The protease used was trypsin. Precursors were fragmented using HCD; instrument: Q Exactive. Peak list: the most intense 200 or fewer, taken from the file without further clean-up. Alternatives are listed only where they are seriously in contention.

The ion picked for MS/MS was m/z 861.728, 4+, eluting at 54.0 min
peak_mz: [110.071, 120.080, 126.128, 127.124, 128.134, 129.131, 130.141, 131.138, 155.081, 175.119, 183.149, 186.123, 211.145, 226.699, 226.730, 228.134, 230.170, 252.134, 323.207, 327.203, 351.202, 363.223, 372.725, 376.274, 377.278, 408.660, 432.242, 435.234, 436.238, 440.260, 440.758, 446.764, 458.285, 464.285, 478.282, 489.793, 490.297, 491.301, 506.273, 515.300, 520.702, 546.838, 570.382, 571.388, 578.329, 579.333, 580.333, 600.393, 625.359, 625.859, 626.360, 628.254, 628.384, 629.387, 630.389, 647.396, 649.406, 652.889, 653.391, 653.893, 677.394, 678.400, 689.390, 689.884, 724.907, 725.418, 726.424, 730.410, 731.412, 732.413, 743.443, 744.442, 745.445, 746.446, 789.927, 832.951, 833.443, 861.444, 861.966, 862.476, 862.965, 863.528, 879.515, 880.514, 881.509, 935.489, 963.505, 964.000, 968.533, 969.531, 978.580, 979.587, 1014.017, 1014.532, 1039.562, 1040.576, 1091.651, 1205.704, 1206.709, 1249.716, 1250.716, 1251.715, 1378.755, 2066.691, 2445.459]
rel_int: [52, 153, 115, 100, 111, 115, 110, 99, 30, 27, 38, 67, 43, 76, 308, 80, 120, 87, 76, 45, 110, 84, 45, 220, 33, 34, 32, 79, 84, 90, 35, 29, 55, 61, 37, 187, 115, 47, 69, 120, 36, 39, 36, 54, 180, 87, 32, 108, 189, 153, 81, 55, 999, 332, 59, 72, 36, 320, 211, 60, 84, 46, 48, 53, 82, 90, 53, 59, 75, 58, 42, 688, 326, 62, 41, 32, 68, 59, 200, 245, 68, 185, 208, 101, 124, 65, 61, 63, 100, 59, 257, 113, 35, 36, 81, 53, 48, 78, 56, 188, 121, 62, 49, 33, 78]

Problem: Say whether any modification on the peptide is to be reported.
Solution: Yes, it is modified: a TMT 6/10/11-plex tag on the N-terminus and a TMT 6/10/11-plex tag on K31.

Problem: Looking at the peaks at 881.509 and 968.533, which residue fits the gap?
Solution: Gap 87.024: serine (S), residue mass 87.032.

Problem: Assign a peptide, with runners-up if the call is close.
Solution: [+229.1629]-EVGLPPGVLNVLTGFGSEAGAPLASHPGVDK[+229.1629]
P(correct): 0.99
Next best: none found

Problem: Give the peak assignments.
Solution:
376.274: y1
647.396: y4
744.442: y5
372.725: y5++
881.509: y6
968.533: y7
1039.562: y8
1249.716: y10
625.359: y10++
689.390: y12++
724.907: y13++
832.951: y15++
963.505: y18++
1014.017: y19++
458.285: b2
515.300: b3
628.384: b4
879.515: b7
978.580: b8
1091.651: b9
1205.704: b10
629.387: y4-H2O
432.242: y6-H2O++
440.260: b2-H2O
600.393: a4
155.081: PG internal
183.149: LP-CO internal
211.145: LP internal
228.134: LN internal
252.134: PPG internal
327.203: VLN internal
351.202: PPGV internal
464.285: PPGVL internal
506.273: PLASH internal
578.329: PPGVLN internal
110.071: imm(H)
120.080: imm(F)
230.170: cleaved tag
126.128: reporter
127.124: reporter
128.134: reporter
129.131: reporter
130.141: reporter
131.138: reporter
377.278: y1 isotope
579.333: PPGVLN internal isotope
580.333: PPGVLN internal 2nd isotope
625.859: y10++ isotope
626.360: y10++ 2nd isotope
630.389: y4-H2O isotope
689.884: y12++ isotope
725.418: y13++ isotope
745.445: y5 isotope
746.446: y5 2nd isotope
880.514: b7 isotope
964.000: y18++ isotope
969.531: y7 isotope
979.587: b8 isotope
1014.532: y19++ isotope
1040.576: y8 isotope
1206.709: b10 isotope
1250.716: y10 isotope
1251.715: y10 2nd isotope

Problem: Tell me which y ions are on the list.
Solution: y1, y4, y5, y6, y7, y8, y10, y12, y13, y15, y18 and y19.

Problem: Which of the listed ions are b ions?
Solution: b2, b3, b4, b7, b8, b9 and b10.

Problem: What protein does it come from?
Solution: Aminoaldehyde dehydrogenase ALDH10A8, chloroplastic (ALDH10A8, Q9S795), residues 203 to 233.